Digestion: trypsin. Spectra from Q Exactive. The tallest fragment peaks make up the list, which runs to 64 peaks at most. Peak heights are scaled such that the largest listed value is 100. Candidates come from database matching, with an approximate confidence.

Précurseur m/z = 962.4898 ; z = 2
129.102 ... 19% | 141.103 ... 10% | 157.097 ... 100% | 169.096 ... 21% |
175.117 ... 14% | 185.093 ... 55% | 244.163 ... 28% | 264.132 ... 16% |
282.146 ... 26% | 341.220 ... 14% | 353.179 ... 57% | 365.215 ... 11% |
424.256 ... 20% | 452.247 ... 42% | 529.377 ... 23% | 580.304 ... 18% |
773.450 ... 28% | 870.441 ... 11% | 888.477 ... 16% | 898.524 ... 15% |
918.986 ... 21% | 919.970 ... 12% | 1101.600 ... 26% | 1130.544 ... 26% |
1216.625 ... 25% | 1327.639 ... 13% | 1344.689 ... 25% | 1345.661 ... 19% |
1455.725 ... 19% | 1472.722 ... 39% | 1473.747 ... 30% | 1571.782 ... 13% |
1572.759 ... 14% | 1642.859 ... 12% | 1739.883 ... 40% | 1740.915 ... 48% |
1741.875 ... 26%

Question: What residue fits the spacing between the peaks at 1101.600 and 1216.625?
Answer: Between the peaks lies a gap of 115.025, matching aspartate (D), for which the residue mass is 115.027.

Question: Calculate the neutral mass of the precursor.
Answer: 1922.965 Da, calculated as (m/z − 1.00728) × 2.

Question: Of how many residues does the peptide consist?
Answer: 17 amino acid residues.

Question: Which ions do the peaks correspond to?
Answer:
y1-18	129.102
internal PA-28	141.103
a2	157.097
internal PA	169.096
b2	185.093
b3-18	264.132
b3	282.146
b4	353.179
internal PPAV	365.215
a5	424.256
b5	452.247
y4	529.377
b6	580.304
y6	773.450
y15(2+)	870.441
y7	888.477
y16(2+)	918.986
y9	1101.600
y10	1216.625
y11-17	1327.639
y11	1344.689
y12-17	1455.725
y12	1472.722
y13	1571.782
y14	1642.859
y15	1739.883

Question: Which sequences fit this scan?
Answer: SPPAVQQDNVDEDLIRK 99%